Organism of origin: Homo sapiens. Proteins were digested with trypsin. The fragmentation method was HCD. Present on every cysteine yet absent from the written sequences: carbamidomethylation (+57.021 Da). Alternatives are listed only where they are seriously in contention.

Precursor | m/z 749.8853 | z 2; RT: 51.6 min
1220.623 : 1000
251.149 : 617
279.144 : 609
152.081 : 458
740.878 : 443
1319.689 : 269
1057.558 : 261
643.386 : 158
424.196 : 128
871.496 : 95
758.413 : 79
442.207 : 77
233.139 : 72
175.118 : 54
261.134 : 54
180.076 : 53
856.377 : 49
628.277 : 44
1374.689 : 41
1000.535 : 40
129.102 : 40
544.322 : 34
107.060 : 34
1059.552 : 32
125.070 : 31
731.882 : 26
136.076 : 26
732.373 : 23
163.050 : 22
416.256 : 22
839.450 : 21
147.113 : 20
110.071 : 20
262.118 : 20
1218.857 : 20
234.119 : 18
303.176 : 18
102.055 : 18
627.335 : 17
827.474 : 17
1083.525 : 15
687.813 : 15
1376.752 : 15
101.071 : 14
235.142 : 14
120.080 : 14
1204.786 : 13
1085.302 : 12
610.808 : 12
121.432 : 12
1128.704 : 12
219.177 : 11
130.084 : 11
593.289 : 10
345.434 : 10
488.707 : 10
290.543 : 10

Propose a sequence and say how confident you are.
  (ac)-HVYGELDVQIQR (99%)

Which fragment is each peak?
101.07: immonium Q
102.06: immonium E
110.07: immonium H
136.08: immonium Y
152.08: a(1)
175.12: y(1)
180.08: b(1)
251.15: a(2)
261.13: b(2)-H2O
279.14: b(2)
303.18: y(2)
416.26: y(3)
424.20: b(3)-H2O
442.21: b(3)
544.32: y(4)
643.39: y(5)
740.88: prec-H2O^2
758.41: y(6)
856.38: b(7)
871.50: y(7)
1000.54: y(8)
1057.56: y(9)
1220.62: y(10)
1319.69: y(11)

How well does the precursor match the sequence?
The mass error is -1.0 ppm, as the calculated m/z is 749.8861.

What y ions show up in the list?
y1, y2, y3, y4, y5, y6, y7, y8, y9, y10 and y11.

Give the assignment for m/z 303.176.
m/z 303.176 is due to y(2), that is, the last 2 residues (QR), charge 1+.